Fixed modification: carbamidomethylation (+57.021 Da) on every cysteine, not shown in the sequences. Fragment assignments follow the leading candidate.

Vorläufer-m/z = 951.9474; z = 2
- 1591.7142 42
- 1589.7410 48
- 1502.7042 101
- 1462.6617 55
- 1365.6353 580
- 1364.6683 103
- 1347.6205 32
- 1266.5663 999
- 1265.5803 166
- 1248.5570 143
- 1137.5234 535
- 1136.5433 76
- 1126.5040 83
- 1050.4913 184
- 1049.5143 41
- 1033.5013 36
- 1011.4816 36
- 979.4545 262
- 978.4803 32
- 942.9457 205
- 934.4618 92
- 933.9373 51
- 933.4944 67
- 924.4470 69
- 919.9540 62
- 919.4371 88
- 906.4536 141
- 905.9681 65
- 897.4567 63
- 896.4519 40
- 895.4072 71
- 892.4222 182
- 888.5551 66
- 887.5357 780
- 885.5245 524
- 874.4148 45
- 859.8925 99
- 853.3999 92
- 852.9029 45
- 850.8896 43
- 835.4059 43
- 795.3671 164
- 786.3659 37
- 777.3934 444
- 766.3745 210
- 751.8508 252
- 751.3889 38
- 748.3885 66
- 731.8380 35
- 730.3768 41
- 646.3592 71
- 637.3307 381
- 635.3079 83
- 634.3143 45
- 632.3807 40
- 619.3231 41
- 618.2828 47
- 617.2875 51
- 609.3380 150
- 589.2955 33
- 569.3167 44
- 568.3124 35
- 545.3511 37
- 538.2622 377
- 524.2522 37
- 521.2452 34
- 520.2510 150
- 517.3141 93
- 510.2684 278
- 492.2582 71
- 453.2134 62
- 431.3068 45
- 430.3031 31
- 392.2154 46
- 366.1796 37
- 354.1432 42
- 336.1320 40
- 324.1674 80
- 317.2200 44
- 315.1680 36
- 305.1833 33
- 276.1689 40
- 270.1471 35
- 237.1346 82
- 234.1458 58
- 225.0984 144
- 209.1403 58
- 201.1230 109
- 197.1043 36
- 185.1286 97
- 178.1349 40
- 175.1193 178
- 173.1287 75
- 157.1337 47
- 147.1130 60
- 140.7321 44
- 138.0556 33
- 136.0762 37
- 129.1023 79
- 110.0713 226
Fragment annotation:
- 175.1193: y1
- 276.1689: y2
- 517.3141: y4
- 646.3592: y5
- 777.3934: y6
- 892.4222: y7
- 979.4545: y8
- 1050.4913: y9
- 1137.5234: y10
- 1266.5663: y11
- 1365.6353: y12
- 1502.7042: y13
- 751.8508: y13 2+
- 1589.7410: y14
- 795.3671: y14 2+
- 859.8925: y15 2+
- 895.4072: y16 2+
- 185.1286: b2
- 538.2622: b5
- 637.3307: b6
- 766.3745: b7
- 853.3999: b8
- 924.4470: b9
- 1011.4816: b10
- 1126.5040: b11
- 874.4148: y7-H2O
- 1248.5570: y11-H2O
- 1347.6205: y12-H2O
- 786.3659: y14-H2O 2+
- 850.8896: y15-H2O 2+
- 520.2510: b5-H2O
- 619.3231: b6-H2O
- 157.1337: a2
- 510.2684: a5
- 609.3380: a6
- 896.4519: a9
- 942.9457: precursor-H2O 2+
- 197.1043: internal SH-CO
- 209.1403: internal HV-CO
- 225.0984: internal SH
- 237.1346: internal HV
- 324.1674: internal SHV
- 336.1320: internal ESH-H2O
- 354.1432: internal ESH
- 366.1796: internal HVE
- 453.2134: internal ESHV
- 110.0713: H immonium
Top candidate: LAESHVESASN(deam)MEQLTR (0.99)
Explained intensity: 65% | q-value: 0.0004 | From protein: Laminin subunit gamma-2 (LAMC2, Q13753) | Residues: 764-780 | Organism: Homo sapiens | Measured neutral mass: 1901.880 Da | Order taken from the database: Q14-L15

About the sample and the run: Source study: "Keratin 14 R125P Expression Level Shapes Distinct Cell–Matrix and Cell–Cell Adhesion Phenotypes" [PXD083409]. The sample was obtained from Homo sapiens. Conditions of this sample: material: integrin adhesion complexes from keratinocytes; time: 72 h culture; extract: DTBP-crosslinked integrin adhesion complex isolation, in-gel trypsin digestion. Digestion enzyme: trypsin. Run on Q Exactive HF.